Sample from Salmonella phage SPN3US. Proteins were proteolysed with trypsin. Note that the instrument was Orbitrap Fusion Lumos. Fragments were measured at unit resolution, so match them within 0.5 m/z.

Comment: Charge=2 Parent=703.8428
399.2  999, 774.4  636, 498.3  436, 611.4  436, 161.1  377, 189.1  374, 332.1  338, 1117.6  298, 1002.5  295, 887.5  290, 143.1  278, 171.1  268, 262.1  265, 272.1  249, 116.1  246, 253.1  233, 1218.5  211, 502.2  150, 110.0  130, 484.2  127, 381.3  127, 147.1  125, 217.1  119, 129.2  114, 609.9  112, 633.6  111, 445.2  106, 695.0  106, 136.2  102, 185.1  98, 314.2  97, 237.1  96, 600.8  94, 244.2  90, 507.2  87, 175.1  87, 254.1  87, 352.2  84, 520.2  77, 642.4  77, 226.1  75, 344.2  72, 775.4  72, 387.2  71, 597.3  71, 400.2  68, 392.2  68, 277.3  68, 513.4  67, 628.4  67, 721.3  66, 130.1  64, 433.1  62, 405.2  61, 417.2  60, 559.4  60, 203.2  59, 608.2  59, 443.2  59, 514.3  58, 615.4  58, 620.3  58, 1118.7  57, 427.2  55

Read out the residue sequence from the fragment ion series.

Converting the precursor at m/z 703.8428 (2+) to neutral mass gives 1405.671 Da.

y series read C-terminus first; origin at water plus a proton (19.018):
y1 147.1: +128.1 = K/Q
y3 399.2: +252.1 = a gap that may be D + H (this step gives no order)
y4 498.3: +99.1 = V
y5 611.4: +113.1 = L/I
y6 774.4: +163.0 = Y
y7 887.5: +113.1 = L/I
y8 1002.5: +115.0 = D
y9 1117.6: +115.1 = D
y10 1218.5: +100.9 = T
Subtract the last y ion from the whole peptide (MH+): 188.2 = a gap that may be G + M, or S + T (this step gives no order)

b series | from N-terminus | start H+ (1.007):
b2 189.1: +188.1 = a gap that may be G + M, or S + T (this step gives no order)
b4 405.2: +216.1 = a gap that may be D + T, or E + S (this step gives no order)
b5 520.2: +115.0 = D

Reading, N- to C-terminus: <gap 188.1>TDDLYLV<gap 252.1>(K/Q) (unresolved stretches are given as masses). L stands for leucine or isoleucine, which have the same mass.

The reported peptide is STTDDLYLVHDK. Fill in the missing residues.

188.1 Da is ST, whose residues add up to 188.080.
252.1 Da is HD, whose residues add up to 252.086.
Calculated mass 1405.673 Da; observed 1405.671 Da.

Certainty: 0.99
Ions assigned:
- immonium H, 110.0
- y1-18, 129.2
- immonium Y, 136.2
- y1, 147.1
- a2, 161.1
- b2-18, 171.1
- b2, 189.1
- y2-18, 244.2
- y2 or a3, 262.1
- b3-18, 272.1
- y3-18, 381.3
- b4-18, 387.2
- y3, 399.2
- y3 isotope, 400.2
- b4, 405.2
- y4, 498.3
- b5-18, 502.2
- b5, 520.2
- y9^2, 559.4
- y10-18^2, 600.8
- y10^2, 609.9
- y5, 611.4
- b6-18, 615.4
- p-18^2, 695.0
- y6, 774.4
- y6 isotope, 775.4
- y7, 887.5
- y8, 1002.5
- y9, 1117.6
- y9 isotope, 1118.7
- y10, 1218.5